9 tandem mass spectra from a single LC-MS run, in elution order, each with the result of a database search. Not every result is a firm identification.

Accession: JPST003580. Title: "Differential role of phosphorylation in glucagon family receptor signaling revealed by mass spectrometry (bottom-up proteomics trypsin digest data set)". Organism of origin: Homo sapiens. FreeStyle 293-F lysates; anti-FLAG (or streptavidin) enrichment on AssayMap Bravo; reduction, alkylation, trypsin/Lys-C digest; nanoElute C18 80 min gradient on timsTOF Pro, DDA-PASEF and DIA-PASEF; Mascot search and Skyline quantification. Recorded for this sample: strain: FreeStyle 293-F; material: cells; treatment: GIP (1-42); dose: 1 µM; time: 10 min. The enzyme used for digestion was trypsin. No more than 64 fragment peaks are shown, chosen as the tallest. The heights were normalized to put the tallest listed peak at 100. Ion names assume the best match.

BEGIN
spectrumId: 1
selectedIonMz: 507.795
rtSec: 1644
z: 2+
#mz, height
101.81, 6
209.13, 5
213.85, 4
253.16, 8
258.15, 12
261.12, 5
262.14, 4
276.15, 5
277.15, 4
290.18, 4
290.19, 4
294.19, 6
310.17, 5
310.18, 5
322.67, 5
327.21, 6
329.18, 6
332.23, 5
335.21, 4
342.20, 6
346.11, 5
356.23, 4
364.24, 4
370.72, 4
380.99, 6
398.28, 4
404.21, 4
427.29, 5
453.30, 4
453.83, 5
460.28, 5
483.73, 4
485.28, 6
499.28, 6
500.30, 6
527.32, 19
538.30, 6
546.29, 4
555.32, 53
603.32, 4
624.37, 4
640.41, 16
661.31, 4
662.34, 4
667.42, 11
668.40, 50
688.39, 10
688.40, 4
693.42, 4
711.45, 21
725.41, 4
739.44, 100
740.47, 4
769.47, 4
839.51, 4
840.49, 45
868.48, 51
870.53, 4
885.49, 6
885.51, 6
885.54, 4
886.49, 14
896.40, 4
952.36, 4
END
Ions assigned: 276.15: y2 +EK | 460.28: y4 +LA | 688.39: y6 +VE | 327.21: b2 +[Carbamidomethyl]-LR | 555.32: b4 +VE | 668.40: b5 +L | 739.44: b6 +A | 868.48: b7 +E | 258.15: y2-H2O | 329.18: y3-H2O | 310.18: b2-NH3 | 538.30: b4-NH3 | 398.28: a3 | 527.32: a4 | 640.41: a5 | 711.45: a6 | 840.49: a7 | 499.28: precursor-NH3^2 | 342.20: int. VEL
Best match: [Carbamidomethyl]-LRVELAEK
How sure: possible, 50%

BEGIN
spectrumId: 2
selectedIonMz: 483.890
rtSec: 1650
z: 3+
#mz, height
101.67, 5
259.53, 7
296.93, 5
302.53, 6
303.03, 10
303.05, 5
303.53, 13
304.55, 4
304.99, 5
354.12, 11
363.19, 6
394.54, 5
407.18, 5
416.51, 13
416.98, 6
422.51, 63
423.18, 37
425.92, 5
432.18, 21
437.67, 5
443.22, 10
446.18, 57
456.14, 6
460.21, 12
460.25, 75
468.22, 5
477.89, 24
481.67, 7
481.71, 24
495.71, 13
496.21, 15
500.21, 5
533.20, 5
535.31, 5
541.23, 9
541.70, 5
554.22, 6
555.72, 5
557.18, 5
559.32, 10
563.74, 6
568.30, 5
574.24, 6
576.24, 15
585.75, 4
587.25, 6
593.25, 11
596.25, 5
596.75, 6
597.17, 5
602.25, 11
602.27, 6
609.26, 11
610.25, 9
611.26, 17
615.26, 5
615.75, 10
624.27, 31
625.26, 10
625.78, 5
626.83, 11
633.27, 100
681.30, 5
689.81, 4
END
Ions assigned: 460.25: y4 | 559.32: y5 +V | 541.23: y11^2 | 633.27: y13^2 +PS | 422.51: y13^3 | 689.81: y14^2 +L | 443.22: y4-NH3 | 432.18: y8-NH3^2 | 624.27: y13-H2O^2 | 681.30: y14-NH3^2 | 477.89: precursor-H2O^3
Best match: ALPSGSGPGEVPTSR and a calcium ion in place of two protons (+37.947 Da), position not fixed by the fragments
How sure: possible, 40%

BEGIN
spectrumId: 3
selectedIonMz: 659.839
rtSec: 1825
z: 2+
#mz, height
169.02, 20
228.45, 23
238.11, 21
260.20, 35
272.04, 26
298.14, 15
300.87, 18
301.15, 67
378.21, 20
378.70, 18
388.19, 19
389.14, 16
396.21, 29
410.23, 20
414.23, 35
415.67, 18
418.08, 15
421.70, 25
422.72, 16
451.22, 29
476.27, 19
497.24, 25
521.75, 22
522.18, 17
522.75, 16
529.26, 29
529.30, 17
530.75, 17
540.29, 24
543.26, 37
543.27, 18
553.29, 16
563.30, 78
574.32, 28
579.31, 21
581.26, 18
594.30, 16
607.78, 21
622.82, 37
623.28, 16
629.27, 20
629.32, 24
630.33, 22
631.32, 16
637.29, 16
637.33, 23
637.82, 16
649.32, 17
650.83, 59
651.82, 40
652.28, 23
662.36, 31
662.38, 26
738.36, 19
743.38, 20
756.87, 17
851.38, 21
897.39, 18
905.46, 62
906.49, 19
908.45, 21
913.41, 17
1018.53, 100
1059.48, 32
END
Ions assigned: 260.20: y2 +IK | 476.27: y4 +SE | 563.30: y5 +S | 662.38: y6 +V | 905.46: y8 +DQ | 1018.53: y9 +L | 301.15: b2 +[Carbamidomethyl]-DK | 414.23: b3 +L | 529.26: b4 +D | 378.70: b6^2 +QV | 1059.48: b9 +SSE | 738.36: b6-H2O | 913.41: b8-NH3 | 650.83: precursor-H2O^2
Best match: [Carbamidomethyl]-DKLDQVSSEIK
How sure: likely, 70%

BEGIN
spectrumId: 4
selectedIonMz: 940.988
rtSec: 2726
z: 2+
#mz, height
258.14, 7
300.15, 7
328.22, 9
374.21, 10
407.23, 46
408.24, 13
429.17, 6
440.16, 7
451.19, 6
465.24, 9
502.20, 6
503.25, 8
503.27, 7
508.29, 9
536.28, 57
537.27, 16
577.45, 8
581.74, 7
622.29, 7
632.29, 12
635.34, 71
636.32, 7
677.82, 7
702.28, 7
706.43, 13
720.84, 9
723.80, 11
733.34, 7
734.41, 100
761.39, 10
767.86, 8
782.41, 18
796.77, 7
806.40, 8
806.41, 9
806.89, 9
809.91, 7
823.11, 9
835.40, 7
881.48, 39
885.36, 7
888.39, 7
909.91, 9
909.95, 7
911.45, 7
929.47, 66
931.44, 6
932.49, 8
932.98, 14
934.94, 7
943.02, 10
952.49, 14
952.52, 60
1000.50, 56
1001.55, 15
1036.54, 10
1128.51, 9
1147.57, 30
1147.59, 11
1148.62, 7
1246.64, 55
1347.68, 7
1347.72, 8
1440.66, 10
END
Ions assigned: 374.21: y3 +QAR | 503.27: y4 +E | 632.29: y5 +E | 733.34: y6 +T | 929.47: y8 +PV | 465.24: y8^2 | 1000.50: y9 +A | 1147.57: y10 +F | 1246.64: y11 +V | 806.41: y14^2 +HEV | 407.23: b4 | 536.28: b5 +E | 635.34: b6 +V | 734.41: b7 +V | 881.48: b8 +F | 952.52: b9 +A | 1148.62: b11 +PV | 911.45: y8-H2O | 809.91: b15-NH3^2 | 508.29: a5 | 932.49: precursor-NH3^2
Best match: LGVHEVVFAPVTEEQAR
How sure: confident, 99%
Protein match: Gastric inhibitory polypeptide receptor (GIPR, P48546)
Protein positions: 350-366
Taxon: Homo sapiens
Order not shown by the fragments: L1-V3, P10-V11, Q15-R17

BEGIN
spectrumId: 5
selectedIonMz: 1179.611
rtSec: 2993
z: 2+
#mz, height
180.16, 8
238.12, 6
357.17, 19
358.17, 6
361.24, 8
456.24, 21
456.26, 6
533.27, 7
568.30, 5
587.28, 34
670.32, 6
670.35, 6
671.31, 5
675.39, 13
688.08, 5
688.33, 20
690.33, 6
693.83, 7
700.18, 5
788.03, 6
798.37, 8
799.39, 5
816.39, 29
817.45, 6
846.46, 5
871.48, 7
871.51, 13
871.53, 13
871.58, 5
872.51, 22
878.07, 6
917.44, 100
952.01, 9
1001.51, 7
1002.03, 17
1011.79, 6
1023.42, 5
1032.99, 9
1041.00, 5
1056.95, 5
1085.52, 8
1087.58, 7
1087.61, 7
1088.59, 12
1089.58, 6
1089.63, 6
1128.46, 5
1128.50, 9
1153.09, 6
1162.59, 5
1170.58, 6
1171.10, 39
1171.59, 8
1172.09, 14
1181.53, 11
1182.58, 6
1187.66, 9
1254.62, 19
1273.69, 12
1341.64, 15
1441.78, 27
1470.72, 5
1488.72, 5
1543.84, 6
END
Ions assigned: 361.24: y3 +TIK | 675.39: y7 | 871.53: y9 +PV | 1087.61: y11 +SE | 1273.69: y13 +SV | 1441.78: y15 +PA | 952.01: y19^2 | 1001.51: y20^2 +V | 357.17: b3 +[Carbamidomethyl]-ADI | 456.24: b4 +V | 587.28: b5 +M | 688.33: b6 +T | 816.39: b7 +Q | 917.44: b8 +T | 1085.52: b10 +PA | 670.32: b6-H2O | 798.37: b7-H2O | 1254.62: b12-NH3 | 1341.64: b13-NH3 | 1171.10: precursor-NH3^2
Best match: [Carbamidomethyl]-ADIVMTQTPASVSEPVGGTVTIK
How sure: likely, 75%

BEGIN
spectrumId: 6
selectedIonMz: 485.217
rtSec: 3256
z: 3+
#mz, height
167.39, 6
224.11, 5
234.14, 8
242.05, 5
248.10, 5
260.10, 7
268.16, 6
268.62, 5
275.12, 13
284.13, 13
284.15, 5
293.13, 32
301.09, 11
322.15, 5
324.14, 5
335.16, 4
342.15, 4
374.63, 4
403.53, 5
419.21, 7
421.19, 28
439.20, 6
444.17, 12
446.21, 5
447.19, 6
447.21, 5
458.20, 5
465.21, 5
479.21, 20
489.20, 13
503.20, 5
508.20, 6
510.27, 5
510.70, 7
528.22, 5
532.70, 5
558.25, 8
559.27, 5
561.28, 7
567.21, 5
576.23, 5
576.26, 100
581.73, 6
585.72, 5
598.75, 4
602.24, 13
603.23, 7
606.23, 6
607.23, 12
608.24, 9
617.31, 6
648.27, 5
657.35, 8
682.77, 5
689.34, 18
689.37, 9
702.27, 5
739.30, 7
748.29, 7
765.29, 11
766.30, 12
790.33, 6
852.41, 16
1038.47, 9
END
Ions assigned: 293.13: y2 +HH | 479.21: y3 +W | 576.26: y4 +P | 689.34: y5 +L | 852.41: y6 +Y | 1038.47: y7 +W | 648.27: y9^2 +C[Carbamidomethyl]P | 602.24: b5 | 765.29: b6 +Y | 275.12: y2-H2O | 558.25: y4-H2O | 301.09: b3-H2O | 444.17: int. C[Carbamidomethyl]PW | 447.19: int. PWY | 607.23: int. C[Carbamidomethyl]PWY
Best match: ASC[Carbamidomethyl]PWYLPWHH
How sure: confident, 99%
Protein match: Gastric inhibitory polypeptide receptor (GIPR, P48546)
Protein positions: 82-92
Taxon: Homo sapiens
Order not shown by the fragments: A1-S2, C3-P4

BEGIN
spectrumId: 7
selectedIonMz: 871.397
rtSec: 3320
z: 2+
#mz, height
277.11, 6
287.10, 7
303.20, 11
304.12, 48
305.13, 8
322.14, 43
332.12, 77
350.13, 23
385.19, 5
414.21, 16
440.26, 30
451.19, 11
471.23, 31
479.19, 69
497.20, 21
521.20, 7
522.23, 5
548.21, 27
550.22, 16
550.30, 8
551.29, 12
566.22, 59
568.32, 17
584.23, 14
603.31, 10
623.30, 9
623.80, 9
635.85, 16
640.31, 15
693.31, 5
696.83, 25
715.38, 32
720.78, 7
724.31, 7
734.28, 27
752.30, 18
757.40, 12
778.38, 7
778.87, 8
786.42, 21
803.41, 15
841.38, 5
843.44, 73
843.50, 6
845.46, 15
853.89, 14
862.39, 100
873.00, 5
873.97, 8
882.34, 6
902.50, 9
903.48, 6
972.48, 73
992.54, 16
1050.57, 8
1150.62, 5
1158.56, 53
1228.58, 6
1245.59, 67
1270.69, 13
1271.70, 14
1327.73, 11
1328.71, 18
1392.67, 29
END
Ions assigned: 303.20: y3 +VGK | 440.26: y4 +H | 568.32: y5 +Q | 715.38: y6 +F | 786.42: y7 +A | 843.44: y8 +G | 972.48: y9 +E | 1158.56: y10 +W | 1245.59: y11 +S | 623.30: y11^2 | 1392.67: y12 +F | 696.83: y12^2 | 350.13: b2 +[Carbamidomethyl]-EY | 497.20: b3 +F | 584.23: b4 +S | 551.29: y5-NH3 | 1228.58: y11-NH3 | 332.12: b2-H2O | 479.19: b3-H2O | 566.22: b4-H2O | 752.30: b5-H2O | 322.14: a2 | 862.39: precursor-H2O^2 | 550.22: int. FSWE | 623.80: y11^2 13C
Best match: [Carbamidomethyl]-EYFSWEGAFQHVGK
How sure: likely, 70%

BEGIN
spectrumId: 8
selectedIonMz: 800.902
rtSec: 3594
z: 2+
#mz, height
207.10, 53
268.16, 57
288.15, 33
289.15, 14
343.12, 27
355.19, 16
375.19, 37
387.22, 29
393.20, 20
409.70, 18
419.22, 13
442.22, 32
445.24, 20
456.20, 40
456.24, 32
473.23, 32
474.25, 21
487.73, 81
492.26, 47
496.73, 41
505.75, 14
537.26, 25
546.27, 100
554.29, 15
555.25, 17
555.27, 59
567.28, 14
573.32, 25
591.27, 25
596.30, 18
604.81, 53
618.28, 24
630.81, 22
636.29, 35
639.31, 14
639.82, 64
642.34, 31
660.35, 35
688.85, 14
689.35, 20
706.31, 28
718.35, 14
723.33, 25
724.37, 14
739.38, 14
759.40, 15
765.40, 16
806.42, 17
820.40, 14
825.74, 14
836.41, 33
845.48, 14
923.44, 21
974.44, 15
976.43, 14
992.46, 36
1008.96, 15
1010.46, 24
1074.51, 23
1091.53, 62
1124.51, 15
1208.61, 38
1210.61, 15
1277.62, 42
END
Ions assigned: 207.10: y2 +TS | 393.20: y4 +SV | 492.26: y5 +V | 765.40: y8 +SSV | 473.23: b5 | 636.29: b6 +Y | 723.33: b7 +S | 836.41: b8 +L | 923.44: b9 +S | 1010.46: b10 +S | 1208.61: b12 +VV | 288.15: y3-H2O | 375.19: y4-H2O | 474.25: y5-H2O | 573.32: y6-H2O | 660.35: y7-H2O | 343.12: b4-NH3 | 456.20: b5-NH3 | 618.28: b6-H2O | 706.31: b7-NH3 | 992.46: b10-H2O | 1091.53: b11-H2O | 1277.62: b13-H2O | 387.22: int. LSSV
Best match: QSSGLYSLSSVVSVTS
How sure: confident, 99%
Order not shown by the fragments: Q1-L5, S13-V14, T15-S16

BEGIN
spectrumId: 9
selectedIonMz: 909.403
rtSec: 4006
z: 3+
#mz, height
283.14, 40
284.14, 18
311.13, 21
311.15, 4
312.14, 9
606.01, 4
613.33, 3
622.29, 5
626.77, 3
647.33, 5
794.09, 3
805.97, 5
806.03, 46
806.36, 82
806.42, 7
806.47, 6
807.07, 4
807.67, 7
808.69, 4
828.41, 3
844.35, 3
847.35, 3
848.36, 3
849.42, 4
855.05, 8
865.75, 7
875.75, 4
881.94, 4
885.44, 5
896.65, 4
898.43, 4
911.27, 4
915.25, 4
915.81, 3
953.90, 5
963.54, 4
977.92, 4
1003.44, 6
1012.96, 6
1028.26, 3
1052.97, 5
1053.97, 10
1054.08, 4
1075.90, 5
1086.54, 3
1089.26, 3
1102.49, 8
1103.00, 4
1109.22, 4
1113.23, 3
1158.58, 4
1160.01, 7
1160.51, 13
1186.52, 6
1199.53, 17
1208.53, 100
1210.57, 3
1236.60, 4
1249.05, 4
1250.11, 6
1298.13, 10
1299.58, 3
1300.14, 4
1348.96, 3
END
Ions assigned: 647.33: y6 | 849.42: y8 +TT | 1236.60: y12 | 1052.97: y19^2 | 1102.49: y20^2 +V | 1160.01: y21^2 +D | 1208.53: y22^2 +P | 806.03: y22^3 | 855.05: y23^3 +F | 311.13: b2 +YF | 622.29: b5 +PDV | 1199.53: y22-H2O^2 | 283.14: a2 | 806.36: y22^3 13C | 1160.51: y21^2 13C
Best match: YFPDVTVTWEVDGTTQTTGIENSK with a calcium ion in place of two protons (+37.947 Da); the site is not settled
How sure: possible, 40%